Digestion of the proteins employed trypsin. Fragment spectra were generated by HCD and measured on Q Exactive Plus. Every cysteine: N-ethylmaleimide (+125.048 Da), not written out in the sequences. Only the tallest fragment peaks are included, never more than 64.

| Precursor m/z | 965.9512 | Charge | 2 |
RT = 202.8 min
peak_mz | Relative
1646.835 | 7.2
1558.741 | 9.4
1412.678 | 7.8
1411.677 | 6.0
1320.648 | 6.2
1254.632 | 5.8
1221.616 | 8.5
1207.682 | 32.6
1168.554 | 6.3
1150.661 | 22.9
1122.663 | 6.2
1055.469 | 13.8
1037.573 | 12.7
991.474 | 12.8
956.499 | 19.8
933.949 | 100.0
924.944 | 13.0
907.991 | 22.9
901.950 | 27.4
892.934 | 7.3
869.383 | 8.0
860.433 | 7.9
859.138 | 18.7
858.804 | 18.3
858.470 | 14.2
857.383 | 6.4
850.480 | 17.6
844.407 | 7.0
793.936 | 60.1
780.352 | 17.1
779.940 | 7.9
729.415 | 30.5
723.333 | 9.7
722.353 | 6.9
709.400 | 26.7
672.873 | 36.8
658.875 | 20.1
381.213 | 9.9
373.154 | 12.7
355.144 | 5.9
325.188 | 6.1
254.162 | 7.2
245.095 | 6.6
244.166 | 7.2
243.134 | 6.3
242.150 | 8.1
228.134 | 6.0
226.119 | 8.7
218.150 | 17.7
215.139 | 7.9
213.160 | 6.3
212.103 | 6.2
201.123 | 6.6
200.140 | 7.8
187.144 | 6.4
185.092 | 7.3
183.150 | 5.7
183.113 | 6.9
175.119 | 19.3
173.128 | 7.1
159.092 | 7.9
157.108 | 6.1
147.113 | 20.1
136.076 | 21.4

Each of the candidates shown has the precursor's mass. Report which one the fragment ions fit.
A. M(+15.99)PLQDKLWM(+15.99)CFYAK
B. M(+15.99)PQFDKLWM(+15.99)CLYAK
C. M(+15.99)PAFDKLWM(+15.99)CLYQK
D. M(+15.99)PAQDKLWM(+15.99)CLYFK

B
How many b and y ions does each candidate match? 6 for A, 12 for B, 2 for C and 2 for D.

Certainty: confident
Annotation:
- prec-CH4SO 2+, 933.949
- Y immonium, 136.076
- y(1), 147.113
- y(2), 218.150
- y(7), 1055.469
- y(7)-CH4SO, 991.474
- b(3), 373.154
- y(3), 381.213
- y(11), 1558.741
- y(6), 869.383
- W immonium, 159.092
- y(10) M+1, 1412.678
- y(2)-H2O, 200.140
- y(5), 722.353
- y(2)-NH3, 201.123
- b(2), 245.095
- b(12) 2+, 857.383
- y(8), 1168.554
- y(10), 1411.677
- b(3)-H2O, 355.144